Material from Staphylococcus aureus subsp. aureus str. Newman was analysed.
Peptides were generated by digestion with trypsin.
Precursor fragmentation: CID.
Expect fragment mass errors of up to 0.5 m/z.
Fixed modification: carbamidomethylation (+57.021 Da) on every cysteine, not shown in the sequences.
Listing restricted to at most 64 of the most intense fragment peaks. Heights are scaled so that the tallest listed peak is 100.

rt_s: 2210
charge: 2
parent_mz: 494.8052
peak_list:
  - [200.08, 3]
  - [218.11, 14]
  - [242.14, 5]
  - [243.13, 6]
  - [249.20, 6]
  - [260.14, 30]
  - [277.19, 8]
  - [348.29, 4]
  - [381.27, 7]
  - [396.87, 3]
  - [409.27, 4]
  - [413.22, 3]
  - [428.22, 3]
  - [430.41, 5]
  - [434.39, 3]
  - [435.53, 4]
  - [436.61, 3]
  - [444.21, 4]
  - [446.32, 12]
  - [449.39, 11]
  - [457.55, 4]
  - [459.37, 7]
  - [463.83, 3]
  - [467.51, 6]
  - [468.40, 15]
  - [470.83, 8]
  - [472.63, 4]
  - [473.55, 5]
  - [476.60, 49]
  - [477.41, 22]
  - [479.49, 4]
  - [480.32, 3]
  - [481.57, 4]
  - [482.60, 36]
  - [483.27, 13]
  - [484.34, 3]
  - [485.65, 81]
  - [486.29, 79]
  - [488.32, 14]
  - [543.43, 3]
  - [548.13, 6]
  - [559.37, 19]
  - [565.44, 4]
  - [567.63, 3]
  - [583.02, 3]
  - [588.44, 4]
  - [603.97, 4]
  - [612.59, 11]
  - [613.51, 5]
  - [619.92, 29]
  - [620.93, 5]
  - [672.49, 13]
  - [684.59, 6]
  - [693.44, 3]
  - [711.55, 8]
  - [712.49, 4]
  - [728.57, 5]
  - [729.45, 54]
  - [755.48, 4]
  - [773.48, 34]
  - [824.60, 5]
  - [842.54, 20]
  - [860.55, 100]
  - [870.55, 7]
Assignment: KSTIIGEIK
Reliability: firm, 99%
Other contenders: nothing close
Elemental formula: C44H81N11O14 | Matched intensity: 46% | Protein: Proline dipeptidase (NWMN_1434, A0A0H3KCW8) | Protein's organism: Staphylococcus aureus | Precursor neutral mass: 987.596 Da | Order taken from the database: G6-E7
Peak identities:
ion	m/z
y2	260.14
y4-H2O	428.22
b4	430.41
y4	446.32
p-H2O 2+	485.65
b5	543.43
y5	559.37
y6	672.49
b7-H2O	711.55
b7	729.45
y7-H2O	755.48
y7	773.48
b8-H2O	824.60
b8	842.54
y8	860.55